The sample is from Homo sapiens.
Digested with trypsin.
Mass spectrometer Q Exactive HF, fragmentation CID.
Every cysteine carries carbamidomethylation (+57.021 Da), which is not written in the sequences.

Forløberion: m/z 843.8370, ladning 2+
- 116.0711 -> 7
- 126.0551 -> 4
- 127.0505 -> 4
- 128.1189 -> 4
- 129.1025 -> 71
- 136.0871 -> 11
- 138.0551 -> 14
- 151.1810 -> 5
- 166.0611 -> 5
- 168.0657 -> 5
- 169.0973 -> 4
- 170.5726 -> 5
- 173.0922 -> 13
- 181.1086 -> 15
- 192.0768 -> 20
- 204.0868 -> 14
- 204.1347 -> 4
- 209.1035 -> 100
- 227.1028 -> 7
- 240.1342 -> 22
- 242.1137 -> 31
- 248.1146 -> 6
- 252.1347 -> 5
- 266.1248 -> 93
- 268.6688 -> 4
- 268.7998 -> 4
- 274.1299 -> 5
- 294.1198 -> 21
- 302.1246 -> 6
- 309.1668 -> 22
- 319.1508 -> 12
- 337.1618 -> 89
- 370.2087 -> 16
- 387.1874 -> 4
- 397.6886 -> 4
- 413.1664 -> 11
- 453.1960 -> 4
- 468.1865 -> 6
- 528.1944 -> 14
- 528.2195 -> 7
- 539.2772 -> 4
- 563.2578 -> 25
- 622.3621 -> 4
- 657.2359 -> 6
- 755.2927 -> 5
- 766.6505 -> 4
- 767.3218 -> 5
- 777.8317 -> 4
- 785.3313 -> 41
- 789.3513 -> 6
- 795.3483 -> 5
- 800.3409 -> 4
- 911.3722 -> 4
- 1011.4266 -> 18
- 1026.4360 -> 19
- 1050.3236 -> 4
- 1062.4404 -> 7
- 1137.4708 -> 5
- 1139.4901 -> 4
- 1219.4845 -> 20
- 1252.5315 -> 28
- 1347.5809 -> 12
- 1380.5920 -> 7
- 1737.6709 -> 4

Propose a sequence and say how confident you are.
AHGAPEPEGEDEKS(ph)GP - 99%

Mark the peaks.
209.1035 b2, 266.1248 b3, 337.1618 b4, 242.1137 y3-H3PO4, 1252.5315 y12-H3PO4, 563.2578 b6, 309.1668 a4, 1219.4845 b12, 1026.4360 y10-H3PO4, 370.2087 y4-H3PO4, 181.1086 a2, 528.1944 internal-PEGED, 173.0922 y2, 319.1508 b4-H2O, 1347.5809 b13, 413.1664 internal-EPEG, 116.0711 y1, 1380.5920 y14-H3PO4, 227.1028 internal-PE, 248.1146 b3-H2O, 657.2359 internal-PEGEDE, 468.1865 y4, 789.3513 b8, 169.0973 internal-AP, 800.3409 y8-H3PO4, 453.1960 internal-PEPE

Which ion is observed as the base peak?
m/z 209.1035 is labelled b2, which refers to the first 2 residues (AH), charge 1+.